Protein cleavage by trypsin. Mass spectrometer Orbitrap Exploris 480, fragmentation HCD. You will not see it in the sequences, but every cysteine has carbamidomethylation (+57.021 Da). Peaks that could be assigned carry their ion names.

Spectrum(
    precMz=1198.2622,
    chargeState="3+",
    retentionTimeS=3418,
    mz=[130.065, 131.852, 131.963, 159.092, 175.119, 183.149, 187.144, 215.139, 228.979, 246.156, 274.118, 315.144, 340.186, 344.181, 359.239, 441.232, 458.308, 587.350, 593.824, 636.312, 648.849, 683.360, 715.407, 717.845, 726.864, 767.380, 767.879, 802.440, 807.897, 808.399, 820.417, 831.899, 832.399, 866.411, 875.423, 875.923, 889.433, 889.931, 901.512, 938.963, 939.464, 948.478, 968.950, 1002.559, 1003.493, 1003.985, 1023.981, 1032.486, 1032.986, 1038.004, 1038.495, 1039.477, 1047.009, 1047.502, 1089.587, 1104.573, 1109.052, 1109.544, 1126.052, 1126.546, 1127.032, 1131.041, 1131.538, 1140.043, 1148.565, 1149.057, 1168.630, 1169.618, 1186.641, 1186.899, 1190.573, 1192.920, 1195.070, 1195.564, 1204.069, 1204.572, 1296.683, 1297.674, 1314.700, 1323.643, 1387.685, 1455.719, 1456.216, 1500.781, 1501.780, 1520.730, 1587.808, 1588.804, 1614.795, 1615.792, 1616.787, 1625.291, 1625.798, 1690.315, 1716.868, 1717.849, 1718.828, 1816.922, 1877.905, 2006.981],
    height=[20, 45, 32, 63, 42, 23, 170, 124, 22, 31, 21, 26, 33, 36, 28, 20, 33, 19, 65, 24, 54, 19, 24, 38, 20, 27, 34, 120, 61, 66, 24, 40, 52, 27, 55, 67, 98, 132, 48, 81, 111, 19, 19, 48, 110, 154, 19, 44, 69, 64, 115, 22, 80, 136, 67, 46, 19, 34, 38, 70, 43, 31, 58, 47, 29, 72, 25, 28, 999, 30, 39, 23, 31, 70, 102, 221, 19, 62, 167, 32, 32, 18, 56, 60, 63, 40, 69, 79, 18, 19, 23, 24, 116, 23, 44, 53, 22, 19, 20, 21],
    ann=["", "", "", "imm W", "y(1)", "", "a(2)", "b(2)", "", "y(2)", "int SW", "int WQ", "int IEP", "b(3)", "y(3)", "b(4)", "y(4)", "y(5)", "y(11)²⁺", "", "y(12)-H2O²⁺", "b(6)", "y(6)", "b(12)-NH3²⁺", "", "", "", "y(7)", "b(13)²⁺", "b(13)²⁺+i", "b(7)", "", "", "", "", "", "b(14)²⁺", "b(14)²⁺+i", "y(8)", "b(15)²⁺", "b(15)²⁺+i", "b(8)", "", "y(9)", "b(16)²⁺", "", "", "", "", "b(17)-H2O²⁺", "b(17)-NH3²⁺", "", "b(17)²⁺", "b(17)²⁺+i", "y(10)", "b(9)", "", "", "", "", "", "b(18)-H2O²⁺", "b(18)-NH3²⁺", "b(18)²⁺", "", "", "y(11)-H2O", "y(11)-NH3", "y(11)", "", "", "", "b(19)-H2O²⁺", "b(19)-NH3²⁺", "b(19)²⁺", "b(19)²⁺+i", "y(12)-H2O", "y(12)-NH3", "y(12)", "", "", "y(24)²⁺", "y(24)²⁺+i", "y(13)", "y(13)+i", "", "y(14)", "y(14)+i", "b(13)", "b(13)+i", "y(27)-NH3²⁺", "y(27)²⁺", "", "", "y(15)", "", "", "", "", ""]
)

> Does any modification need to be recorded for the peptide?
No.

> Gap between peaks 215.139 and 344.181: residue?
The separation is 129.042, consistent with glutamate (E) at residue mass 129.043.

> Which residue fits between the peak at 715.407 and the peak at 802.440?
The gap equals 87.033 and corresponds to serine (S), which has a residue mass of 87.032.

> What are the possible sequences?
1) TIEPIEHQRPSYYYVESWQPSTVSQEVIAR - very high